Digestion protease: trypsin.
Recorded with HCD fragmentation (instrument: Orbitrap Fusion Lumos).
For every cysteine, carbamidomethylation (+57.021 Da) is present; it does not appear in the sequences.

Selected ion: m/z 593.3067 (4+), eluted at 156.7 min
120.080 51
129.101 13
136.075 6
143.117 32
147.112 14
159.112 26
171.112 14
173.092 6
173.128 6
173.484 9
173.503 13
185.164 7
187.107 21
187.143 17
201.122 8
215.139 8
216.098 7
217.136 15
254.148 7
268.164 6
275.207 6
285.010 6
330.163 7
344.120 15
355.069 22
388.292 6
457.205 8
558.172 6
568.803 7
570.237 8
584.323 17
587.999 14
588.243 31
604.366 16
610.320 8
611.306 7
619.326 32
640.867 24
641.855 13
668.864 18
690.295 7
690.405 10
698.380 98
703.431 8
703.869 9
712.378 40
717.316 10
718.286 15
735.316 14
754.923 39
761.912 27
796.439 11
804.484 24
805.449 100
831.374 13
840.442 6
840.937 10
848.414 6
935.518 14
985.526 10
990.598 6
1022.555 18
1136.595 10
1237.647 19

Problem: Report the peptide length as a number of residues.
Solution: Residues: 22.

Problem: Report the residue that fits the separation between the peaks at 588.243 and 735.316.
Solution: The two peaks differ by 147.073; this matches phenylalanine (F), residue mass 147.068.

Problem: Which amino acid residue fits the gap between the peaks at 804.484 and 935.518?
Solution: For a gap of 131.034, the match is methionine (M), with residue mass 131.040.

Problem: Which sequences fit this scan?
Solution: MLGGNDFLVSVTNSMTVSELKK
Estimated confidence: high

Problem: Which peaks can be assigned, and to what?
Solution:
120.080,imm. F
129.101,y1-H2O
143.117,internal LG-CO
147.112,y1
159.112,internal VS-CO
171.112,internal LG
173.128,internal VT-CO
187.107,internal VS
201.122,internal VT
216.098,internal TN
217.136,a2
275.207,y2
344.120,internal GGND
388.292,y3
568.803,y10(2+)
570.237,b6-H2O
588.243,b6
604.366,y5
610.320,y11-H2O(2+)
619.326,y11(2+)
668.864,y12(2+)
703.431,y6
703.869,y13-NH3(2+)
712.378,y13(2+)
718.286,b7-NH3
735.316,b7
761.912,y14(2+)
804.484,y7
831.374,b8-NH3
935.518,y8
1022.555,y9
1136.595,y10
1237.647,y11

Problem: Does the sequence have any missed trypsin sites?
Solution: 1, C-terminal to K21.